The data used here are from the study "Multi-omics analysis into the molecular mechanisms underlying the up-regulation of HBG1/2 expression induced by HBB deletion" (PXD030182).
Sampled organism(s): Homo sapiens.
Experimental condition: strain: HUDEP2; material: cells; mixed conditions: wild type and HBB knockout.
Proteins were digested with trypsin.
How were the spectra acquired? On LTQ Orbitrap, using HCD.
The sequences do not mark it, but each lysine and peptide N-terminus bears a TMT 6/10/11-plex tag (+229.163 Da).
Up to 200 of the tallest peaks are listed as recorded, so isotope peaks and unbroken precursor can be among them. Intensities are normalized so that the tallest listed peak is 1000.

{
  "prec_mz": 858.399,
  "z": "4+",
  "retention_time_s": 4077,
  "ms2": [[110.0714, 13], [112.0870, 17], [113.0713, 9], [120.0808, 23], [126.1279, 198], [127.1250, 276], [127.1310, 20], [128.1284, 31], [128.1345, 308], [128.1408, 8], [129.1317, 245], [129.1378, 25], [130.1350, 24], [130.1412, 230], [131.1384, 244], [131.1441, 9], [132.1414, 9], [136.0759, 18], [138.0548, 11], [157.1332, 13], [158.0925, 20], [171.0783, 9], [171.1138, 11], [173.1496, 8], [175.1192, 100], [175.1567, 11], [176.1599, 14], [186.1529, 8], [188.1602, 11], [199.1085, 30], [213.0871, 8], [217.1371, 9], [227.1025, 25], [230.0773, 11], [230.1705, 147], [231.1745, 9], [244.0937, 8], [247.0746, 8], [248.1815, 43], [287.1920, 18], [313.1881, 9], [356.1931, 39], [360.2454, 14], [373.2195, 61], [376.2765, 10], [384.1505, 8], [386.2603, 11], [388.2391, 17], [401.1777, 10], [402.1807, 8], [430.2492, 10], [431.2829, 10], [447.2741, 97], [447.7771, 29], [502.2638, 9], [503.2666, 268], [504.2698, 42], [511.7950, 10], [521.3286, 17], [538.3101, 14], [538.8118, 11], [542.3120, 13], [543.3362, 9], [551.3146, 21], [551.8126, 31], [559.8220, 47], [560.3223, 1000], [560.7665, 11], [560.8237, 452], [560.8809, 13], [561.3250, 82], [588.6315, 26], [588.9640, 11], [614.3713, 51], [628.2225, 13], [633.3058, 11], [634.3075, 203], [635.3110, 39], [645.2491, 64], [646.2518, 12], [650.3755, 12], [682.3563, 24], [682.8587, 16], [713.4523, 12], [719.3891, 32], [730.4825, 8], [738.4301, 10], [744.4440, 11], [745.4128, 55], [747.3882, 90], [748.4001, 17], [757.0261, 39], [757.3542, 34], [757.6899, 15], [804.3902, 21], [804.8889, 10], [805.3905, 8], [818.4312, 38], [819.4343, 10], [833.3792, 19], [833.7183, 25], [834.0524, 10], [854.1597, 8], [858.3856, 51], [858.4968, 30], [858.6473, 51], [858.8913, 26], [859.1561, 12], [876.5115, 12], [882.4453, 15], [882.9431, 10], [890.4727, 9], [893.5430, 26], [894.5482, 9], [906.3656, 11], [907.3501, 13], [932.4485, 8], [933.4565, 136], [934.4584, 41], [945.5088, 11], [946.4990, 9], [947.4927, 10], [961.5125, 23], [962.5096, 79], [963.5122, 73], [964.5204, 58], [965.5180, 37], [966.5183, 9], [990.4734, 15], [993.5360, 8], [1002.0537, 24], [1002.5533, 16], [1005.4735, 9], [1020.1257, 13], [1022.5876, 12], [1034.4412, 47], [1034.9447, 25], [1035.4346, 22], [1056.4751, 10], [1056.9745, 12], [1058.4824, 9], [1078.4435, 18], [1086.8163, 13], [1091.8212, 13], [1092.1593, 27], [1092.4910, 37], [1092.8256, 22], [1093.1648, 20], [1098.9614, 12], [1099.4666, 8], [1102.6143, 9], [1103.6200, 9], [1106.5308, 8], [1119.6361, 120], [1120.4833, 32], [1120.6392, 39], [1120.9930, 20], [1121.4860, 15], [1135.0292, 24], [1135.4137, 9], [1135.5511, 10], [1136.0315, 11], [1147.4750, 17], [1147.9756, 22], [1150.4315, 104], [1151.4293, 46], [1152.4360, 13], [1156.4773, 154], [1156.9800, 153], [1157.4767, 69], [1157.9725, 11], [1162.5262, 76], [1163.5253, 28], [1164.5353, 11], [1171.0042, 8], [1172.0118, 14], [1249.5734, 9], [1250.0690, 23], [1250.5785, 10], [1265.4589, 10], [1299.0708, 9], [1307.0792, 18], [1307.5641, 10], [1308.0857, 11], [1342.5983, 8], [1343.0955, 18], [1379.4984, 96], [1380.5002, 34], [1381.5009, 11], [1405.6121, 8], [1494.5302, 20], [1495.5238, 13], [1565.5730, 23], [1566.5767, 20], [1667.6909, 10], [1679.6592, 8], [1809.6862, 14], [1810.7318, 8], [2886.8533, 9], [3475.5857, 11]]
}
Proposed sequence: GTDMLADGGDGGEFDREDEDPEYKPTR
Certainty: almost certain
Other candidates: n/a
Mods: only the fixed ones | Backbone bonds with an ion: 21 of 26 | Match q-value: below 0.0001 | Protein: Chromodomain-helicase-DNA-binding protein 7 (CHD7, Q9P2D1) | Stretches of unproven order: G9-D10, G12-E13, F14-D15, E17-D18, P25-T26
Labelled peaks: {"112.0870": "immonium R-NH3", "120.0808": "immonium F", "126.1279": "reporter ion", "127.1250": "reporter ion", "127.1310": "reporter ion", "128.1284": "reporter ion", "128.1345": "reporter ion", "128.1408": "reporter ion", "129.1317": "reporter ion", "129.1378": "reporter ion", "130.1350": "reporter ion", "130.1412": "reporter ion", "131.1384": "reporter ion", "131.1441": "reporter ion", "132.1414": "reporter ion isotope", "136.0759": "immonium Y", "158.0925": "y1-NH3", "171.1138": "int(PT-CO)", "175.1192": "y1", "199.1085": "int(PT)", "213.0871": "int(DP)", "227.1025": "int(PE)", "230.0773": "int(DGG)", "230.1705": "cleaved tag", "231.1745": "cleaved tag isotope", "244.0937": "int(ADG)", "247.0746": "int(DM)", "287.1920": "b1", "356.1931": "y3-NH3", "360.2454": "a2", "373.2195": "y3", "388.2391": "b2", "401.1777": "int(DRE)", "447.2741": "y5^2", "447.7771": "y5^2 isotope", "503.2666": "b3", "504.2698": "b3 isotope", "511.7950": "y6^2", "521.3286": "int(YK)", "551.3146": "y7-H2O^2", "551.8126": "y7-NH3^2", "560.3223": "y7^2", "560.8237": "y7^2 isotope", "561.3250": "y7^2 2nd isotope", "588.6315": "y12^3", "588.9640": "y12^3 isotope", "634.3075": "b4", "635.3110": "b4 isotope", "650.3755": "int(EYK)", "682.3563": "y9^2", "682.8587": "y9^2 isotope", "713.4523": "y4-NH3", "730.4825": "y4", "747.3882": "b5", "757.0261": "y17^3", "757.3542": "y17^3 isotope", "757.6899": "y17^3 2nd isotope", "804.3902": "y11^2", "804.8889": "y11^2 isotope", "805.3905": "y11^2 2nd isotope", "818.4312": "b6", "819.4343": "b6 isotope", "833.3792": "y20^3", "833.7183": "y20^3 isotope", "834.0524": "y20^3 2nd isotope", "876.5115": "y5-NH3", "882.4453": "y12^2", "882.9431": "y12^2 isotope", "893.5430": "y5", "894.5482": "y5 isotope", "933.4565": "b7", "934.4584": "b7 isotope", "990.4734": "b8", "1020.1257": "b24^3", "1022.5876": "y6", "1034.4412": "b18^2", "1034.9447": "b18^2 isotope", "1098.9614": "b19^2", "1099.4666": "b19^2 isotope", "1102.6143": "y7-NH3", "1103.6200": "y7-NH3 isotope", "1106.5308": "y16^2", "1119.6361": "y7", "1120.6392": "y7 isotope", "1135.0292": "y17^2", "1147.4750": "b20-H2O^2", "1147.9756": "b20-H2O^2 isotope", "1156.4773": "b20^2", "1156.9800": "b20^2 isotope", "1157.4767": "b20^2 2nd isotope", "1157.9725": "b20^2 3rd isotope", "1162.5262": "b10", "1163.5253": "b10 isotope", "1164.5353": "b10 2nd isotope", "1249.5734": "y20^2", "1250.0690": "y20^2 isotope", "1250.5785": "y20^2 2nd isotope", "1307.0792": "y21^2", "1342.5983": "y22^2", "1343.0955": "y22^2 isotope", "1405.6121": "b13"}